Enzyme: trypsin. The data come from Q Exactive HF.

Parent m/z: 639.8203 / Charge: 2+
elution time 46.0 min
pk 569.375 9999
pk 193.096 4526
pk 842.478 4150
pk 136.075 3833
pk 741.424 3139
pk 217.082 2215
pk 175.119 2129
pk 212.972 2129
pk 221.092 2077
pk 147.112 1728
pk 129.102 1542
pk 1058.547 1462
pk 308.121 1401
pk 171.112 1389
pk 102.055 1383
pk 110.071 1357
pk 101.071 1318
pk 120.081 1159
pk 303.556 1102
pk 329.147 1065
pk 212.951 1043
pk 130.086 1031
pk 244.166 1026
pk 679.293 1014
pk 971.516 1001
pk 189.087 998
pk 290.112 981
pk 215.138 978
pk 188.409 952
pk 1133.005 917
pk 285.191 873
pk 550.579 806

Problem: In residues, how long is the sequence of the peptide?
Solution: The peptide is 12 residues long.

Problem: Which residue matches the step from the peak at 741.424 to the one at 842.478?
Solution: For a gap of 101.054, the match is threonine (T), with residue mass 101.048.

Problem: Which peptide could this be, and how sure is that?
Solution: GYSETGDPALLR
Estimated confidence: firm, 99%

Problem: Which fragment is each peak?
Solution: 102.055 -> imm(E), 136.075 -> imm(Y), 175.119 -> y1, 189.087 -> int SE-28, 193.096 -> a2, 217.082 -> int SE, 221.092 -> b2, 290.112 -> b3-18, 308.121 -> b3, 569.375 -> y5, 741.424 -> y7, 842.478 -> y8, 971.516 -> y9, 1058.547 -> y10

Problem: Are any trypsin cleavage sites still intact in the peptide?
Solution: None.